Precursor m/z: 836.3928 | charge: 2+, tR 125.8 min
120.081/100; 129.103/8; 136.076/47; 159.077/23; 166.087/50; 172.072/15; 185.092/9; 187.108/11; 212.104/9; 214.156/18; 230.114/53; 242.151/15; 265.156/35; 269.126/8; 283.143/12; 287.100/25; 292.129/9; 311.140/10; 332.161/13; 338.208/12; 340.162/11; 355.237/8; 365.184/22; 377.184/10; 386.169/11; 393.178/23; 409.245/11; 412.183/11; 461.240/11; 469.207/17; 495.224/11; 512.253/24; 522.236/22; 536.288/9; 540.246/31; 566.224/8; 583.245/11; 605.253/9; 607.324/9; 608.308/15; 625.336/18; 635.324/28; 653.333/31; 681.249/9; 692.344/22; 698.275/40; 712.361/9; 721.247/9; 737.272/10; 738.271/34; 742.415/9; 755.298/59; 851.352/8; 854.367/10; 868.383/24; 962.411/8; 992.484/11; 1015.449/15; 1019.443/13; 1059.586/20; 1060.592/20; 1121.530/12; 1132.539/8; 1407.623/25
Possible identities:
  TGFEANVENGIYFPN [0.80]
Measured neutral mass: 1670.771 Da
Explained peaks:
| m/z | ion |
|---|---|
| 120.081 | immonium F |
| 136.076 | immonium Y |
| 159.077 | b2 |
| 212.104 | y2-H2O |
| 230.114 | y2 |
| 377.184 | y3 |
| 522.236 | y4-H2O |
| 540.246 | y4 |
| 653.333 | y5 |
| 962.411 | b9 |
| 1019.443 | b10 |
| 1132.539 | b11 |

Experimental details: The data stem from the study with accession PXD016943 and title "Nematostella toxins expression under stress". The sample analysed here came from Nematostella vectensis. Experimental condition: material: whole polyps (3 females pooled); strain: North Carolina population; treatment: control (20 °C, normal conditions). Proteins were cut into peptides with trypsin. Note that the data were acquired on Q Exactive with HCD fragmentation.